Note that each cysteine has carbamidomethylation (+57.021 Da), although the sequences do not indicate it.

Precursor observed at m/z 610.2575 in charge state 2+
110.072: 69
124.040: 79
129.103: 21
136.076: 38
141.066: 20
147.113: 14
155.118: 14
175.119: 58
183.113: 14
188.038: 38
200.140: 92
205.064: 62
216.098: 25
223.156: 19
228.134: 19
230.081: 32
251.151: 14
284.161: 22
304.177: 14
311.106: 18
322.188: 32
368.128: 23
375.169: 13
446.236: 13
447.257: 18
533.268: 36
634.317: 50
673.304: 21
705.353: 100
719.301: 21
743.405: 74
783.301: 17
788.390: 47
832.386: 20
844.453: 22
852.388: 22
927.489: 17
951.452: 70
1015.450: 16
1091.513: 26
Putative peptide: GM[+15.9949]YM[+15.9949]ATSGVDR - 0.99
PTMs: oxidation on M2 and oxidation on M4; Formula: C48H78N14O19S2; Monoisotopic mass: 1218.5009 Da; Error: -0.4 ppm; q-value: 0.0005; Measured neutral mass: 1218.500 Da
Peak labels:
m/z 175.119: y1 +R
m/z 446.236: y4 +GVD
m/z 533.268: y5 +S
m/z 634.317: y6 +T
m/z 705.353: y7 +A
m/z 852.388: y8 +M[+15.9949]
m/z 1015.450: y9 +Y
m/z 205.064: b2 +GM[+15.9949]
m/z 368.128: b3 +Y
m/z 788.390: y8-CH4SO
m/z 951.452: y9-CH4SO
m/z 141.066: b2-CH4SO
m/z 136.076: Imm-Y

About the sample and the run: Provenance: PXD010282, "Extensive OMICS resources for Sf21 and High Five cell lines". Species listed for the study: Spodoptera frugiperda and Trichoplusia ni. Recorded for this sample: strain: Sf21; material: cells; extract: tryptic peptides, high pH reversed-phase prefractionated; method: MaxQuant Andromeda peak list, HCD FTMS. The peptides come from proteins digested with trypsin. The peak lists were processed by MaxQuant, which moves fragments of known charge to their 1+ m/z.